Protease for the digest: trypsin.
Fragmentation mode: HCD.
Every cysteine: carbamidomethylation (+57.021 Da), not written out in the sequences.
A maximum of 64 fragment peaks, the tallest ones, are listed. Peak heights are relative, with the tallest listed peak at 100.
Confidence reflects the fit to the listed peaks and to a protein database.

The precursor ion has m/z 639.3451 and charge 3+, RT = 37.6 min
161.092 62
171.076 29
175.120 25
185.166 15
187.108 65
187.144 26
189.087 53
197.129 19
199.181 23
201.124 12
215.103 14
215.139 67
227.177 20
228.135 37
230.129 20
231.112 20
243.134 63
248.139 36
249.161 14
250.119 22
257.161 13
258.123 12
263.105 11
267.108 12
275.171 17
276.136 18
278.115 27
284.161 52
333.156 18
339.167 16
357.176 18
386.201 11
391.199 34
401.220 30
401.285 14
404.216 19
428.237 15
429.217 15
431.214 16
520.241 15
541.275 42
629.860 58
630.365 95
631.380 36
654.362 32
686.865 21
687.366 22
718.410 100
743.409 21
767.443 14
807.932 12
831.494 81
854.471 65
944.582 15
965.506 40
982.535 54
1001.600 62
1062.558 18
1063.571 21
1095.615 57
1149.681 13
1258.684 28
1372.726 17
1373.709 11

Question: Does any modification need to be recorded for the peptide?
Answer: No modification to report.

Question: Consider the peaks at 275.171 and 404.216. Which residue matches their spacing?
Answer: Gap of 129.045 observed, consistent with residue mass 129.043 for glutamate (E).

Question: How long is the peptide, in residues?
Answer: It contains 16 residues.

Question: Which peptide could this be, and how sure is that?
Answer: STLEINYLQSLLHEQK - 0.99

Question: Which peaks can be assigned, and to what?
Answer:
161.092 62 a2
171.076 29 b2-H2O
175.120 25 ?
185.166 15 ?
187.108 65 ?
187.144 26 ?
189.087 53 b2
197.129 19 ?
199.181 23 ?
201.124 12 ?
215.103 14 ?
215.139 67 ?
227.177 20 ?
228.135 37 ?
230.129 20 ?
231.112 20 ?
243.134 63 ?
248.139 36 ?
249.161 14 ?
250.119 22 ?
257.161 13 y2-H2O
258.123 12 ?
263.105 11 ?
267.108 12 ?
275.171 17 y2
276.136 18 ?
278.115 27 ?
284.161 52 b3-H2O
333.156 18 ?
339.167 16 internal EIN-H2O
357.176 18 internal EIN
386.201 11 y3-H2O
391.199 34 internal INY
401.220 30 ?
401.285 14 ?
404.216 19 y3
428.237 15 ?
429.217 15 ?
431.214 16 b4
520.241 15 internal EINY
541.275 42 y4
629.860 58 ?
630.365 95 ?
631.380 36 ?
654.362 32 y5
686.865 21 y11++
687.366 22 y11++ 13C
718.410 100 ?
743.409 21 y12++
767.443 14 y6
807.932 12 y13++
831.494 81 ?
854.471 65 y7
944.582 15 ?
965.506 40 y8-NH3
982.535 54 y8
1001.600 62 ?
1062.558 18 b9
1063.571 21 ?
1095.615 57 y9
1149.681 13 ?
1258.684 28 y10
1372.726 17 y11
1373.709 11 ?

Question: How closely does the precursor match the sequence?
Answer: Calculation gives m/z 639.3423, hence an error of +4.4 ppm.

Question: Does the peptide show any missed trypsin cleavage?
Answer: No missed sites.